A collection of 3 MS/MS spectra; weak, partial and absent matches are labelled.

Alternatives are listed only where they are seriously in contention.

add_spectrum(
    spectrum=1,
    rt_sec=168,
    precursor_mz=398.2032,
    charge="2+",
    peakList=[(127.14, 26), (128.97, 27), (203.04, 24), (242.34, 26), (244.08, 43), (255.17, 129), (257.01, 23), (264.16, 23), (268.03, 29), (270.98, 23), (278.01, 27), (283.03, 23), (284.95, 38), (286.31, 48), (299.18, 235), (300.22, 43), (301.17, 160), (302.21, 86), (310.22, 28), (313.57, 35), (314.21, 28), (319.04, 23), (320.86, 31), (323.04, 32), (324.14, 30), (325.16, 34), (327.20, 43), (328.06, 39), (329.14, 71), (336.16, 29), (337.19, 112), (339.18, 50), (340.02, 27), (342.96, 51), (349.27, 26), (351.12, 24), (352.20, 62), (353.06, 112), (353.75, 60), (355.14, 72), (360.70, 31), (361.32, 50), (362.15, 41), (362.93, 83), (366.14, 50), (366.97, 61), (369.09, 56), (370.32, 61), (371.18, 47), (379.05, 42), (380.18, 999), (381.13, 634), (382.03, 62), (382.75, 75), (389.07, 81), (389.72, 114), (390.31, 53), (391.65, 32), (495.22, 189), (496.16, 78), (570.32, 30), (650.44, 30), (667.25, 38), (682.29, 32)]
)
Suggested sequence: unassigned

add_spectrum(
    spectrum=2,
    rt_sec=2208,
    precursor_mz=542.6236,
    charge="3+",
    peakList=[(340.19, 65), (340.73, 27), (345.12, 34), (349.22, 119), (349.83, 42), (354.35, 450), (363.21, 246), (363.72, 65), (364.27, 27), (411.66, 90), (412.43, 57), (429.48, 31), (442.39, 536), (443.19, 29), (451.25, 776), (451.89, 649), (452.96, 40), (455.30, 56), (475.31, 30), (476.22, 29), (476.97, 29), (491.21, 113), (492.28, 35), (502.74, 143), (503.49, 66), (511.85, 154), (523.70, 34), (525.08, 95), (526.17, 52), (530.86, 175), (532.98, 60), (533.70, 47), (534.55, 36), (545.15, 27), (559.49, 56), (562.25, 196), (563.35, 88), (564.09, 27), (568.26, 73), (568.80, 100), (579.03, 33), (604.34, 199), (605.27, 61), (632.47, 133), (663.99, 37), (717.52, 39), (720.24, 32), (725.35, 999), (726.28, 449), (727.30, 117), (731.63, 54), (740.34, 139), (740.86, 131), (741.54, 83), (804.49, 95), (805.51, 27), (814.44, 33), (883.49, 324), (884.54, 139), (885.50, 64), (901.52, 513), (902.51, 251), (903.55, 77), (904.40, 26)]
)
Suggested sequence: SSSSCVPRLFSLTLK as its M+1 isotope
Est. probability: 30%
Runners-up: n/a
Annotated peaks: 411.66 = y7^2, 349.22 = b4, 804.49 = b8, 740.34 = b14^2, 805.51 = b8+i

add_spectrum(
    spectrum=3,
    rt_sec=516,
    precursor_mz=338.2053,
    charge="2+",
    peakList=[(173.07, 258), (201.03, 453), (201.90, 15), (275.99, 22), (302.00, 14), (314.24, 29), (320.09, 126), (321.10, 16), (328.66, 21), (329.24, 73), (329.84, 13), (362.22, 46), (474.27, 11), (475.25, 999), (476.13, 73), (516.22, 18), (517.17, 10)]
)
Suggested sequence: TVLSGAK
Est. probability: 45%
Runners-up: n/a
Annotated peaks: 362.22 = y4, 475.25 = y5 +L, 201.03 = b2 +TV, 314.24 = b3 +L, 173.07 = a2, 329.24 = prec-18^2, 476.13 = y5+i

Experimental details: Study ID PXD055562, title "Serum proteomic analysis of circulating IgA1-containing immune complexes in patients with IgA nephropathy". Organism(s): Homo sapiens. The study asks which serum proteins travel with IgA1 in circulating immune complexes in IgA nephropathy. Serum IgA1 from patients and healthy controls was purified and separated by size exclusion chromatography into three molecular forms: immune complexes, polymeric IgA1 and monomeric IgA1. Each form was proteolytically digested and its proteome profiled by LC-MS. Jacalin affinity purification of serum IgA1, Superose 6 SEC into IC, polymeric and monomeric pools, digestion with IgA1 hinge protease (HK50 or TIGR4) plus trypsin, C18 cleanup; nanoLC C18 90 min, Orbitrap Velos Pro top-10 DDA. Proteolysis was carried out with trypsin. The instrument in this experiment was LTQ Orbitrap Velos. Fragments were measured at unit resolution, so match them within 0.5 m/z.